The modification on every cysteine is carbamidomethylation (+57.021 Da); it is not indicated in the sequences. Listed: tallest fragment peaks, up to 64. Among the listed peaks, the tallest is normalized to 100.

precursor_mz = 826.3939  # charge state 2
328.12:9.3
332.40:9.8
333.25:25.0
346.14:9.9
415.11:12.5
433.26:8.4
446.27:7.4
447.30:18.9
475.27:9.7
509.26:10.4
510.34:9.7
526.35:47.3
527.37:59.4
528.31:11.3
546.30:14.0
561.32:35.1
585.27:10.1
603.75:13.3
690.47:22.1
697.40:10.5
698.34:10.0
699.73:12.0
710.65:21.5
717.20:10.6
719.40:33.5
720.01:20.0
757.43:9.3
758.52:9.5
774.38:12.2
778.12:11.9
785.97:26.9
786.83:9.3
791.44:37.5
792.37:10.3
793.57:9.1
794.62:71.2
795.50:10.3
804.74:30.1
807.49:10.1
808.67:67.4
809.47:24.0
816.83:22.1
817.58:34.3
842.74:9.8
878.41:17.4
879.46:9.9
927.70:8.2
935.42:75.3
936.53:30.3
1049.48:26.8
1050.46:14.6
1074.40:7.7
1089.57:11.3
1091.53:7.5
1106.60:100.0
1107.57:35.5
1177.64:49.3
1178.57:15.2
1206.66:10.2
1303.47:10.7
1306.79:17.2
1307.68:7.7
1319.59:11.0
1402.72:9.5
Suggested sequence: LTMEAGNGSTEDITGR (0.50); LTMEAGNGSTEDLTGR (0.50)
Assigned peaks for the leading candidate: {"333.25": "y3+", "346.14": "b3+", "446.27": "y4+", "447.30": "a4+", "475.27": "b4+", "546.30": "b5+", "561.32": "y5+", "585.27": "b6-H2O+", "690.47": "y6+", "719.40": "y14++", "757.43": "b8-NH3+", "774.38": "b8+", "791.44": "y7+", "792.37": "y7+ isotope", "817.58": "precursor-H2O++", "878.41": "y8+", "879.46": "y8+ isotope", "935.42": "y9+", "936.53": "y9+ isotope", "1049.48": "y10+", "1050.46": "y10+ isotope", "1074.40": "b11-NH3+", "1089.57": "y11-NH3+", "1091.53": "b11+", "1106.60": "y11+", "1107.57": "y11+ isotope", "1177.64": "y12+", "1178.57": "y12+ isotope", "1206.66": "b12+", "1306.79": "y13+", "1307.68": "y13+ isotope", "1319.59": "b13+", "1402.72": "b14-H2O+"}

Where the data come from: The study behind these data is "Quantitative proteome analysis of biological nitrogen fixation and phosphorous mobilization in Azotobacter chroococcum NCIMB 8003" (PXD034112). The sample: organism: Azotobacter chroococcum; strain: NCIMB 8003; material: cells. Proteolysis was carried out with trypsin. Peptides were fragmented with CID and the spectra were recorded on Orbitrap Fusion. Fragment masses are of low resolution, good to about 0.5 m/z.